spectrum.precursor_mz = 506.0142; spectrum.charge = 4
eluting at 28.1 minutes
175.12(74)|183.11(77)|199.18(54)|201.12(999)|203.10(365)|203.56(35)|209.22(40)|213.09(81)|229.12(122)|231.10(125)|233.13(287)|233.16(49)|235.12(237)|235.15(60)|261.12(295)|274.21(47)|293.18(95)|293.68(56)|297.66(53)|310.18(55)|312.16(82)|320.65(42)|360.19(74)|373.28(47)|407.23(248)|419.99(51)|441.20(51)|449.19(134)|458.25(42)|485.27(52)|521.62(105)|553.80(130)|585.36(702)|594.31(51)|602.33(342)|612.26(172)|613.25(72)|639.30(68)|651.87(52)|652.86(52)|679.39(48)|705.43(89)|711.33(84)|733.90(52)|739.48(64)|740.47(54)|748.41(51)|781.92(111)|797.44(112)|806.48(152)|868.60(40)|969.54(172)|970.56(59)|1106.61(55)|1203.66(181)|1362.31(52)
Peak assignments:
  310.18 y2 +YK
  407.23 y3 +P
  705.43 y6 +GLK
  806.48 y7 +T
  969.54 y8 +Y
  485.27 y8^2+
  1106.61 y9 +H
  553.80 y9^2+
  1203.66 y10 +P
  602.33 y10^2+
  651.87 y11^2+ +V
  781.92 y13^2+ +PY
  521.62 y13^3+
  229.12 b2 +DL
  312.16 b3-H2O
  441.20 b4-H2O
  201.12 a2
  203.10 internal TE-CO
  213.09 internal TE-H2O
  231.10 internal TE
  233.13 internal PY-CO
  235.12 internal PH
  261.12 internal PY
  360.19 internal PYV
Matches:
1. DLTEPYVPHYTGLKPYK, almost certain, 99%
Modified residues: none; Calculated mass: 2020.0306 Da; Mass error: -1.4 ppm; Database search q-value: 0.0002

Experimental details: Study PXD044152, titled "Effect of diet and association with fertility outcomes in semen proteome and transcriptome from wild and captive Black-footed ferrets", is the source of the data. Source species: Mustela nigripes. Sample details: material: semen (pooled by diet group); method: C18 nanoLC 60 min, Orbitrap Exploris 480, data-dependent acquisition. The digestion used trypsin.